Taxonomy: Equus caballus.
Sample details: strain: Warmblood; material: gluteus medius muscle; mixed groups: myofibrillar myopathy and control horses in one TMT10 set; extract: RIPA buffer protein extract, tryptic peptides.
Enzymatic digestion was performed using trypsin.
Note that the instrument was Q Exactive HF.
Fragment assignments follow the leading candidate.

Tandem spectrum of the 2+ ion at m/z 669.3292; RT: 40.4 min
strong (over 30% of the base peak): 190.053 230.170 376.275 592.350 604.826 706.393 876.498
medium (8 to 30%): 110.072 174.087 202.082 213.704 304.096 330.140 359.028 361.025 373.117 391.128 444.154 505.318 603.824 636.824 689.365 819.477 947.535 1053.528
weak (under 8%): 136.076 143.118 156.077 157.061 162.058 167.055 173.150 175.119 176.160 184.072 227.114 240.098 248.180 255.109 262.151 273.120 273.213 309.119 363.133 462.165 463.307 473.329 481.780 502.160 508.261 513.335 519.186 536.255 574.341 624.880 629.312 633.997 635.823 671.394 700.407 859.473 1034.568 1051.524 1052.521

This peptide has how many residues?
Its length is 10 residues.

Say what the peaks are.
  376.275 y1
  505.318 y2
  592.350 y3
  706.393 y4
  819.477 y5
  876.498 y6
  947.535 y7
  1034.568 y8
  190.053 b1
  304.096 b2
  391.128 b3
  462.165 b4
  519.186 b5
  574.341 y3-H2O
  689.365 y4-NH3
  859.473 y6-NH3
  240.098 b2-CH4SO
  373.117 b3-H2O
  444.154 b4-H2O
  502.160 b5-NH3
  162.058 a1
  363.133 a3
  174.087 int(NS-CO)
  184.072 int(NS-H2O)
  202.082 int(NS)
  255.109 int(NSA-H2O)
  273.120 int(NSA)
  330.140 int(NSAG)
  230.170 tag ion

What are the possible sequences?
- (ac)-M(ox)NSAGLNSEK(tmt) (prob. 0.99)

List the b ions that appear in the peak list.
b1, b2, b3, b4 and b5.

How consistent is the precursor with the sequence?
The theoretical value, m/z 669.3321, yields a relative error of -4.3 ppm.

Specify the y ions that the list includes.
y1, y2, y3, y4, y5, y6, y7 and y8.

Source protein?
Bleomycin hydrolase (BLMH, A0A9L0SFE8), residues 148 to 157.